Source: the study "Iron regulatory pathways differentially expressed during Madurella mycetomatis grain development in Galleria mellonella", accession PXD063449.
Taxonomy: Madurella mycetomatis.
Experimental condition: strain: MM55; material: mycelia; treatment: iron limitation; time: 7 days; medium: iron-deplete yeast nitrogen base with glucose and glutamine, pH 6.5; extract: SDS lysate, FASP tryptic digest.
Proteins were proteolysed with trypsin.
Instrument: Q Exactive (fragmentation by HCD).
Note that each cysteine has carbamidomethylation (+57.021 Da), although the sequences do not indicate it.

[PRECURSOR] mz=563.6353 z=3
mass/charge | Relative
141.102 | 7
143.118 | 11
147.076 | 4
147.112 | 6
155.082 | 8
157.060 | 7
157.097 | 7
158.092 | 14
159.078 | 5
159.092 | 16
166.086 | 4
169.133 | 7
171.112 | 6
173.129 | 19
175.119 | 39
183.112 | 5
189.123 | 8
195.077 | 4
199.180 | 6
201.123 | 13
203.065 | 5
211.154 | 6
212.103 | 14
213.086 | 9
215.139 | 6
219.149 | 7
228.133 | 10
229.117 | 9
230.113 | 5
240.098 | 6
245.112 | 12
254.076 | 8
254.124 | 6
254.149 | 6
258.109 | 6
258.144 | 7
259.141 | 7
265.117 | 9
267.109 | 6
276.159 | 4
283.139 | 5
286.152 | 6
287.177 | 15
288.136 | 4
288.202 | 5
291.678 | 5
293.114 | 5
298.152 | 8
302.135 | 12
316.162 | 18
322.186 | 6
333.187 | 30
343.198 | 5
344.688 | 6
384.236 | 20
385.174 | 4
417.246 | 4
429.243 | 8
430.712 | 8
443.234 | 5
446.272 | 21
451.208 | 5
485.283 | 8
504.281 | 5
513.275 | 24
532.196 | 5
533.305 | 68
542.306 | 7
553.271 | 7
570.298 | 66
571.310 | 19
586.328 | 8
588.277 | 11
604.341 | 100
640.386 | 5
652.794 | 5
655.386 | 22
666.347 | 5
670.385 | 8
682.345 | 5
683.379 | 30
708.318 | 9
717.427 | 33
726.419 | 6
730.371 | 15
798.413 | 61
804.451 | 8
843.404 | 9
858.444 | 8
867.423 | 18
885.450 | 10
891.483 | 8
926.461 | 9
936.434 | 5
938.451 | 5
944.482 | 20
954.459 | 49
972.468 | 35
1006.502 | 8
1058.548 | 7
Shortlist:
  RVQEGIDSSLASLGTR, 99%
PTMs: none; Calculated monoisotopic mass: 1687.8853 Da; Precursor error: -0.7 ppm; Matched intensity: 67%; Cleavages seen: 12 of 15; Source protein: Glycerol 2-dehydrogenase (NADP(+)) (MMYC01_204901, A0A175W6C4); Location: 88-103; Observed mass: 1687.884 Da; Order not fixed by the main ion series: R1-Q3, G14-T15
Peak annotations:
175.119: y1
333.187: y3
446.272: y4
533.305: y5
604.341: y6
717.427: y7
804.451: y8
891.483: y9
1006.502: y10
384.236: b3
513.275: b4
570.298: b5
683.379: b6
798.413: b7
885.450: b8
972.468: b9
158.092: y1-NH3
259.141: y2-NH3
316.162: y3-NH3
429.243: y4-NH3
586.328: y6-H2O
553.271: b5-NH3
666.347: b6-NH3
867.423: b8-H2O
954.459: b9-H2O
485.283: a4
542.306: a5
655.386: a6
944.482: a9
143.118: internal GI-CO
159.078: internal AS
171.112: internal GI
173.129: internal SL-CO
183.112: internal SL-H2O
201.123: internal SL
203.065: internal DS
228.133: internal VQ
229.117: internal ID
230.113: internal QE-CO
240.098: internal QE-H2O
258.109: internal QE
258.144: internal SLG